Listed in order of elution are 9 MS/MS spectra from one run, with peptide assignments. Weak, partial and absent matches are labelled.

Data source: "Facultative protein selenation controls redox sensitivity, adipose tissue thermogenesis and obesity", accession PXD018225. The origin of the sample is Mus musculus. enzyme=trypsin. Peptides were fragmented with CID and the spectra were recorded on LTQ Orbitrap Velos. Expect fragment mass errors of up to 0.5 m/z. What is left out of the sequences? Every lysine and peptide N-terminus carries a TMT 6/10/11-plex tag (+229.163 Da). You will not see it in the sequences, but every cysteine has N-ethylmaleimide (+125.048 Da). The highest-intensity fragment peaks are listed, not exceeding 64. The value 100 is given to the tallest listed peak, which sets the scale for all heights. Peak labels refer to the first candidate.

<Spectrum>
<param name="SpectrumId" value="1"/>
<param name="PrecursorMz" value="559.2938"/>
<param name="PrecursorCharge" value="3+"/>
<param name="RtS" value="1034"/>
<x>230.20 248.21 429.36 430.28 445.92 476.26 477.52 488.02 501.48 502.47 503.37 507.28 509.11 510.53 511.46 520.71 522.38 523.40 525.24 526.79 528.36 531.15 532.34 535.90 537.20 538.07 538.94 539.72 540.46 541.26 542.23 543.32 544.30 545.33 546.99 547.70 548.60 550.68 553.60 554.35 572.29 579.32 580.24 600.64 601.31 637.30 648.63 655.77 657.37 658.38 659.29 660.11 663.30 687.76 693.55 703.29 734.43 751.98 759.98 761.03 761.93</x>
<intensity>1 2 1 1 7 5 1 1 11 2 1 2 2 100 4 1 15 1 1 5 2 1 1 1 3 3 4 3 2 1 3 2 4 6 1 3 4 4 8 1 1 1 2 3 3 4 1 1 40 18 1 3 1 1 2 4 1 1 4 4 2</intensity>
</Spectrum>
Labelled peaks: 476.26 -> y4+, 445.92 -> y7++ +REE, 510.53 -> y8++ +E, 542.23 -> b3+ +AQI, 657.37 -> b4+ +D, 501.48 -> y8-H2O++, 658.38 -> b4+ 13C
ID: AQIDEREEFGPR [high, 98%]
Mass error: +4.0 ppm | Neutral mass: 1674.860 Da

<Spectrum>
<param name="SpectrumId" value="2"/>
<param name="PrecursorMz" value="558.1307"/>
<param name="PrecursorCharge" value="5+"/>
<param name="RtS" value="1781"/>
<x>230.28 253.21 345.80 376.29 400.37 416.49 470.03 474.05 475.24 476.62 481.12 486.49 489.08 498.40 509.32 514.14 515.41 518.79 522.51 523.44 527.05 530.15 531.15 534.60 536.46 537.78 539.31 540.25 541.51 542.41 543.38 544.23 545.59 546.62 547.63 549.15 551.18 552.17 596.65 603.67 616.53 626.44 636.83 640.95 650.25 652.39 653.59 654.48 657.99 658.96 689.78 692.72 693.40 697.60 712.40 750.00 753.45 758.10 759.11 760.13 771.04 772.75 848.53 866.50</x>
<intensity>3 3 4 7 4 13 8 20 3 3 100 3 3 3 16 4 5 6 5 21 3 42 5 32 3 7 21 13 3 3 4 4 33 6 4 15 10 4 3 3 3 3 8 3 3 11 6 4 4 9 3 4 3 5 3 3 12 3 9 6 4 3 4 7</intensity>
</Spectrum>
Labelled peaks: no ion series assigned
ID: no reliable match
Neutral mass: 2785.617 Da

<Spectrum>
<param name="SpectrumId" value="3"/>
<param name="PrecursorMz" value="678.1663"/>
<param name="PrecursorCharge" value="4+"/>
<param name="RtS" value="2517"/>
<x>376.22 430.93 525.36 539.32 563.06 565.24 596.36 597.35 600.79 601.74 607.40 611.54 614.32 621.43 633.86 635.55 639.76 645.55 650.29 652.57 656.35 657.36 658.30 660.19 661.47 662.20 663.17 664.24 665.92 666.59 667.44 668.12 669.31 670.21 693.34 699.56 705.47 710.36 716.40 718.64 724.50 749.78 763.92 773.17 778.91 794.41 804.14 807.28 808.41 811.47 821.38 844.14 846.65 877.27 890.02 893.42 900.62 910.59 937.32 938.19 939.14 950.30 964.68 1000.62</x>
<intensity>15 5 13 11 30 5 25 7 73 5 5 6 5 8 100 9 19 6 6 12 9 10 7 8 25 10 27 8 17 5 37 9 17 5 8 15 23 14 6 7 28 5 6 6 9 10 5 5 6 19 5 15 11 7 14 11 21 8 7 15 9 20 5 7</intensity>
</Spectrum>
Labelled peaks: 376.22 -> y1+ +K, 539.32 -> y2+ +Y, 596.36 -> y3+ +G, 710.36 -> y4+ +N, 811.47 -> y5+ +T, 910.59 -> y6+ +V, 844.14 -> b9++, 563.06 -> b9+++, 900.62 -> b10++ +I, 600.79 -> b10+++, 950.30 -> b11++ +V, 1000.62 -> b12++ +T, 667.44 -> b12+++, 693.34 -> y4-NH3+, 794.41 -> y5-NH3+, 893.42 -> y6-NH3+, 633.86 -> y9++ or b11+++, 657.36 -> b2-NH3+ or b6-H2O++, 597.35 -> y3+ 13C
ID: KSADKNLEIIVTNGYK [high, 98%]
Mass error: +4.2 ppm | Neutral mass: 2708.636 Da

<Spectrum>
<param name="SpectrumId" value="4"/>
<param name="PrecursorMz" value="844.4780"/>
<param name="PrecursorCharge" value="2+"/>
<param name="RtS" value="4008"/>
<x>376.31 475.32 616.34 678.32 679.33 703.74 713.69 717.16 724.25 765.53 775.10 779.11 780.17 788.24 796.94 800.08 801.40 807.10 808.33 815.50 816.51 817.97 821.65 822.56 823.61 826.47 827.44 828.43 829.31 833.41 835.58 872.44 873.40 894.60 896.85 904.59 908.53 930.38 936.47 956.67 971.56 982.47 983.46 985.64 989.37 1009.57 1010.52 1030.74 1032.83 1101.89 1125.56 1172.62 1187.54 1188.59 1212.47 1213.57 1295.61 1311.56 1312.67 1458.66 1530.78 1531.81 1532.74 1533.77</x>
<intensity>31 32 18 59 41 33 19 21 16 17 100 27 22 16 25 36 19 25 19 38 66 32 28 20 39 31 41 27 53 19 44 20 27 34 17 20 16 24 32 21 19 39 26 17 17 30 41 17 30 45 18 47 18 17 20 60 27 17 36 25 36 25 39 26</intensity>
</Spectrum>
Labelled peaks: no ion series assigned
ID: not identified
Neutral mass: 1686.941 Da

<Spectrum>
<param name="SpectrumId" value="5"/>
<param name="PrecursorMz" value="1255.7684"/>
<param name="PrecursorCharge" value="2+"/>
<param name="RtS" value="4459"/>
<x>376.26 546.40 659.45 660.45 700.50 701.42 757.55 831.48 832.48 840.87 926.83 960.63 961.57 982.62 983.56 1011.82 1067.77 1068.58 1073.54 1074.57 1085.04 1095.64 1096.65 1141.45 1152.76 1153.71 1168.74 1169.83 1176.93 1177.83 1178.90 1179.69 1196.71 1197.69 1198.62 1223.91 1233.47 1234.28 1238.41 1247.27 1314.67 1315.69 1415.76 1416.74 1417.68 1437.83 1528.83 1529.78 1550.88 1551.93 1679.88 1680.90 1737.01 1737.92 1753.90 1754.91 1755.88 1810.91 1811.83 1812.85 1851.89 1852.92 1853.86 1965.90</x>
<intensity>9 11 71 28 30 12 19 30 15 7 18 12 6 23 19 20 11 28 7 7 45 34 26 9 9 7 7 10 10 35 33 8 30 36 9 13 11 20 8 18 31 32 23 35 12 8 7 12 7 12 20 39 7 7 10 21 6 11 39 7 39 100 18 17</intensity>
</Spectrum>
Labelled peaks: 376.26 -> y1+ +K, 546.40 -> y3+ +GL, 659.45 -> y4+ +L, 831.48 -> y6+ +GD, 960.63 -> y7+ +E, 1073.54 -> y8+ +L, 1314.67 -> y11+ +GPS, 1415.76 -> y12+ +T, 1528.83 -> y13+ +I, 1753.90 -> y15+ +PQ, 1810.91 -> y16+ +G, 1085.04 -> y17++ +K, 700.50 -> b2+ +LK, 757.55 -> b3+ +G, 982.62 -> b5+ +PQ, 1095.64 -> b6+ +I, 1196.71 -> b7+ +T, 1437.83 -> b10+ +GPS, 1550.88 -> b11+ +L, 1679.88 -> b12+ +E, 1737.01 -> b13+ +G, 1851.89 -> b14+ +D, 1011.82 -> b16++ +LG, 1067.77 -> a6+, 1168.74 -> a7+, 660.45 -> y4+ 13C, 701.42 -> b2+ 13C, 832.48 -> y6+ 13C, 961.57 -> y7+ 13C, 1096.65 -> b6+ 13C, 1315.69 -> y11+ 13C, 1737.92 -> b13+ 13C
ID: LKGPQITGPSLEGDLGLK [high, 99%]
Mass error: +5.4 ppm | Neutral mass: 2509.522 Da

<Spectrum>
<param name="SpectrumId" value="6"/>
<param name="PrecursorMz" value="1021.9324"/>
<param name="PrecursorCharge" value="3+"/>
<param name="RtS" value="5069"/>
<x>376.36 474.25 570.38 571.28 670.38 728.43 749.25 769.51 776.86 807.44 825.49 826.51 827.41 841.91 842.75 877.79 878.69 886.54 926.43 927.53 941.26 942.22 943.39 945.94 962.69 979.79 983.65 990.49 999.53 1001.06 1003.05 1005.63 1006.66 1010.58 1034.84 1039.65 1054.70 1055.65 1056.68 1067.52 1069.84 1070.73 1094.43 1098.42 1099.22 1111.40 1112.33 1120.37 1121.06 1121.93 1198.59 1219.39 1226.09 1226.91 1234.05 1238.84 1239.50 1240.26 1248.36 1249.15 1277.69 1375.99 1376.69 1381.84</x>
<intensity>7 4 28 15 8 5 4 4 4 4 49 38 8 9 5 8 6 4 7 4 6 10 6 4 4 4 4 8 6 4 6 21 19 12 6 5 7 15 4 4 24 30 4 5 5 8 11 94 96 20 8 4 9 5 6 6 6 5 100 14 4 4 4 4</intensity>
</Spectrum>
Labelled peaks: 376.36 -> y1+ +K, 570.38 -> y3+ +PP, 728.43 -> y5+ +GT, 825.49 -> y6+ +P, 1054.70 -> y9+ +GAT, 1381.84 -> y12+ +AQQ, 841.91 -> b11++, 877.79 -> b12++ +A, 1005.63 -> b14++ +QQ, 1069.84 -> b16++ +GA, 1120.37 -> b17++ +T, 807.44 -> y6-H2O+
ID: SPKPLLTGLMWAQQGATPGTPPK [high, 99%]
Mass error: +6.3 ppm | Neutral mass: 3062.775 Da

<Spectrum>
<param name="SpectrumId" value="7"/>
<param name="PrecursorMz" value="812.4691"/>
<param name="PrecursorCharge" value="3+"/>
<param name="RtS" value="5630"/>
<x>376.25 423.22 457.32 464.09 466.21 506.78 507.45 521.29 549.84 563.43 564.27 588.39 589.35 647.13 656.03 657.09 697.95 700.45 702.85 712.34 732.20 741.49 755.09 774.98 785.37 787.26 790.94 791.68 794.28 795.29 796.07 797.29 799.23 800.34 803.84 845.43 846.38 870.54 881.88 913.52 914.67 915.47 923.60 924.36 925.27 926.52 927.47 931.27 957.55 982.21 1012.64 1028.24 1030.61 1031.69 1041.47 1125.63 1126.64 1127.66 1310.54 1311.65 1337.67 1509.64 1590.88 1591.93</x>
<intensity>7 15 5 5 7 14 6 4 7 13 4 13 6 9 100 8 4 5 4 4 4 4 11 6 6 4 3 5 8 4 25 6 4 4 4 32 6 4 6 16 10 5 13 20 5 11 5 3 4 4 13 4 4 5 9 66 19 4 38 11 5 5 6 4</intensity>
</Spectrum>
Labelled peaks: 376.25 -> y1+ +K, 845.43 -> y5+, 423.22 -> y5++, 1041.47 -> y7+ +PV, 521.29 -> y7++, 549.84 -> y8++ +G, 1310.54 -> y10+ +PD, 656.03 -> y10++, 712.34 -> y11++ +L, 913.52 -> b7+, 1012.64 -> b8+ +V, 506.78 -> b8++, 1125.63 -> b9+ +L, 563.43 -> b9++, 1337.67 -> b11+ +PD, 697.95 -> b12++ +G, 1590.88 -> b14+ +PV, 796.07 -> b14++, 1030.61 -> b18++, 926.52 -> y6-H2O+, 647.13 -> y10-H2O++ or y10-NH3++, 846.38 -> y5+ 13C, 914.67 -> b7+ 13C, 1126.64 -> b9+ 13C, 1311.65 -> y10+ 13C, 1591.93 -> b14+ 13C
ID: TVLIAADVLPDGPVPQDEK [fairly high, 90%]
Mass error: +5.3 ppm | Neutral mass: 2434.385 Da

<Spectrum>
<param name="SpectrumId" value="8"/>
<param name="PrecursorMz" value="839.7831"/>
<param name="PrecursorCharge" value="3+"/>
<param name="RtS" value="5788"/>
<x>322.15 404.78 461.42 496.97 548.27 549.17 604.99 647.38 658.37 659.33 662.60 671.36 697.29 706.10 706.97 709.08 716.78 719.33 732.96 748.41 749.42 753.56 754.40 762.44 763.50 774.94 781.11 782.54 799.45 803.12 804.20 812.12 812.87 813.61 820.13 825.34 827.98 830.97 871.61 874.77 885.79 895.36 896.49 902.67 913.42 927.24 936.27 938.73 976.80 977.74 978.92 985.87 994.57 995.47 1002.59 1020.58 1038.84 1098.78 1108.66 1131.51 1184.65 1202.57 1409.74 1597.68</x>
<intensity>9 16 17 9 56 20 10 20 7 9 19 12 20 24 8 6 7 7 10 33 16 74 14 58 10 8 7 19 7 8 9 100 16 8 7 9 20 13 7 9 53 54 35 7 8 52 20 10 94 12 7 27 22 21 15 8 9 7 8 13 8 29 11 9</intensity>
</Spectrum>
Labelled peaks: 322.15 -> y2+ +FR, 548.27 -> y4+ +PE, 647.38 -> y5+ +V, 748.41 -> y6+ +T, 895.36 -> y7+ +F, 994.57 -> y8+ +V, 659.33 -> y17+++, 671.36 -> b4+, 404.78 -> b5++ +H, 461.42 -> b6++ +I, 496.97 -> b7++ +A, 604.99 -> b9++ +TD, 662.60 -> b10++ +D, 706.10 -> b11++ +S, 762.44 -> b12++ +L, 812.12 -> b13++ +V, 885.79 -> b14++ +F, 936.27 -> b15++ +T, 985.87 -> b16++ +V, 1098.78 -> b18++ +PE, 753.56 -> b12-H2O++, 803.12 -> b13-H2O++, 927.24 -> b15-H2O++, 976.80 -> b16-H2O++, 549.17 -> y4+ 13C, 749.42 -> y6+ 13C, 896.49 -> y7+ 13C
ID: AELQHIATDDSLVFTVPEFR [high, 99%]
Mass error: +6.4 ppm | Neutral mass: 2516.327 Da

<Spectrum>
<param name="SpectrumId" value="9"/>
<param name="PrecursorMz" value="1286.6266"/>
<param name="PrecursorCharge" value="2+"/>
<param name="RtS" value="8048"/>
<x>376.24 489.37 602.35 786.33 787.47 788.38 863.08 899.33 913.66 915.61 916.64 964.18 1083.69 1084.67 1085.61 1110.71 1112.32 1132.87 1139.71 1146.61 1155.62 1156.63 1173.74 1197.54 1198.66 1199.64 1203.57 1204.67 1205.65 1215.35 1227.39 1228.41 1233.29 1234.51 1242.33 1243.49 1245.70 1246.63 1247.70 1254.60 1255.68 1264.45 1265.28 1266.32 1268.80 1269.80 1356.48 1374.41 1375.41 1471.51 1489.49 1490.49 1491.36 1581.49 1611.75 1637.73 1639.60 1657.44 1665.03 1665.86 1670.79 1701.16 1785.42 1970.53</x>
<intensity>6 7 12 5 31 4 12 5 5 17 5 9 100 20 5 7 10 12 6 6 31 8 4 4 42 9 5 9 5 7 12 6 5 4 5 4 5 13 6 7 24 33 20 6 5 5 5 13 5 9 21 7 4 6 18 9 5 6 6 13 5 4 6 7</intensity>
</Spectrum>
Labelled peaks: no ion series assigned
ID: unassigned
Neutral mass: 2571.239 Da